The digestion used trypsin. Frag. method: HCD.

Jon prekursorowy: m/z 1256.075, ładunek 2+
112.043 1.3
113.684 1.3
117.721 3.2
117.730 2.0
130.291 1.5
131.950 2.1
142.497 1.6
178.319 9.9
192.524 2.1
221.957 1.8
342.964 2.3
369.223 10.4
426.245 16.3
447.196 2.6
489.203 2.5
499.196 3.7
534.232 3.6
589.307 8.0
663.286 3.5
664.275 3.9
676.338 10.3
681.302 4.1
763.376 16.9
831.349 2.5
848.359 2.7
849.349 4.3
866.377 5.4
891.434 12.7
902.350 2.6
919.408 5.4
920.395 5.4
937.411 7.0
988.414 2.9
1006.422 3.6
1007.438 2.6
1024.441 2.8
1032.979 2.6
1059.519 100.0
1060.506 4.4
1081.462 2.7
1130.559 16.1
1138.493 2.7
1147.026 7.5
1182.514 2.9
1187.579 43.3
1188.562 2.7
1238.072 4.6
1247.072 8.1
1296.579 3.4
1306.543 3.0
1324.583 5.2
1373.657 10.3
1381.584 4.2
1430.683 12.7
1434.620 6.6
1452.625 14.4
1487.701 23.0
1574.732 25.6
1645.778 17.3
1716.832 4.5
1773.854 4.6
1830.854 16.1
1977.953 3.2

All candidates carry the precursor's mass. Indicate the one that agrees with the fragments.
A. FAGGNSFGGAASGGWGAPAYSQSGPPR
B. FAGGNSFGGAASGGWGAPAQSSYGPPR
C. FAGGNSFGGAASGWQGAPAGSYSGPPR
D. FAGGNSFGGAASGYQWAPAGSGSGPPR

B
Matched fragment ions of the b and y series: 28 for A, 31 for B, 24 for C and 19 for D.

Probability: 0.99
Peak assignments: {"369.223": "y3", "426.245": "y4", "589.307": "y5", "676.338": "y6", "763.376": "y7", "891.434": "y8", "1059.519": "y10", "1130.559": "y11", "1187.579": "y12", "1373.657": "y13", "1430.683": "y14", "1487.701": "y15", "1574.732": "y16", "1645.778": "y17", "1716.832": "y18", "1773.854": "y19", "1830.854": "y20", "1977.953": "y21", "1032.979": "y22^2", "1147.026": "y25^2", "447.196": "b5", "534.232": "b6", "681.302": "b7", "866.377": "b10", "937.411": "b11", "1024.441": "b12", "1081.462": "b13", "1138.493": "b14", "1324.583": "b15", "1381.584": "b16", "1452.625": "b17", "663.286": "b7-18", "664.275": "b7-17", "848.359": "b10-18", "849.349": "b10-17", "919.408": "b11-18", "920.395": "b11-17", "1006.422": "b12-18", "1007.438": "b12-17", "1306.543": "b15-18", "1434.620": "b17-18", "1296.579": "a15", "1247.072": "parent-18^2"}